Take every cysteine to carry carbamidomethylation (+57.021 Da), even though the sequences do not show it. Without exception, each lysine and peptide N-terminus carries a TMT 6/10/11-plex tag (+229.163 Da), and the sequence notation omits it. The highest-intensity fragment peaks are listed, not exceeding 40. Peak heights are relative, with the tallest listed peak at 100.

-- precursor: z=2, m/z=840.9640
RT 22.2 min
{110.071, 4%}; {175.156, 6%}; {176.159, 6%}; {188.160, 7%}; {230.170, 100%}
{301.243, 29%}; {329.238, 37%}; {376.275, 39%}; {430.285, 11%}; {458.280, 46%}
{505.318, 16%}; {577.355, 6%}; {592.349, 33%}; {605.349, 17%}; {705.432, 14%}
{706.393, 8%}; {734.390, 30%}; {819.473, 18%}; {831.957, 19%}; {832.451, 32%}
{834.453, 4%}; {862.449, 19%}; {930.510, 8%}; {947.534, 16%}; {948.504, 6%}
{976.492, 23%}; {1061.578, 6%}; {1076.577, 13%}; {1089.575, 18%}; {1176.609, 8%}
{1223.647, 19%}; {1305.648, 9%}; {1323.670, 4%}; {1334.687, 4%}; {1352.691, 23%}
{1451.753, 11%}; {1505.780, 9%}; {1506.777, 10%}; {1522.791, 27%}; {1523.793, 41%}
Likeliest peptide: VEFEQNLSEK
Assignment confidence: near certain
PTMs: only the fixed ones
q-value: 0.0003
Neutral mass: 1679.913 Da
Stretches of unproven order: none
Labelled peaks:
| m/z | ion |
|---|---|
| 376.275 | y1 |
| 505.318 | y2 |
| 592.349 | y3 |
| 705.432 | y4 |
| 819.473 | y5 |
| 947.534 | y6 |
| 1076.577 | y7 |
| 1223.647 | y8 |
| 1352.691 | y9 |
| 329.238 | b1 |
| 458.280 | b2 |
| 605.349 | b3 |
| 734.390 | b4 |
| 862.449 | b5 |
| 976.492 | b6 |
| 1089.575 | b7 |
| 1176.609 | b8 |
| 1305.648 | b9 |
| 930.510 | y6-NH3 |
| 1334.687 | y9-H2O |
| 301.243 | a1 |
| 430.285 | a2 |
| 577.355 | a3 |
| 706.393 | a4 |
| 834.453 | a5 |
| 1061.578 | a7 |
| 831.957 | prec-H2O++ |
| 832.451 | prec-NH3++ |
| 230.170 | whole tag |

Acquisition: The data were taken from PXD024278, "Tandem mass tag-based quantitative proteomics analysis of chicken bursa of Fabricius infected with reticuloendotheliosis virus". The specimen is from Gallus gallus. Conditions of this sample: strain: specific-pathogen-free chicken; material: bursa of Fabricius; fraction: 5. Proteins were proteolysed with trypsin. Acquired on Q Exactive Plus with HCD.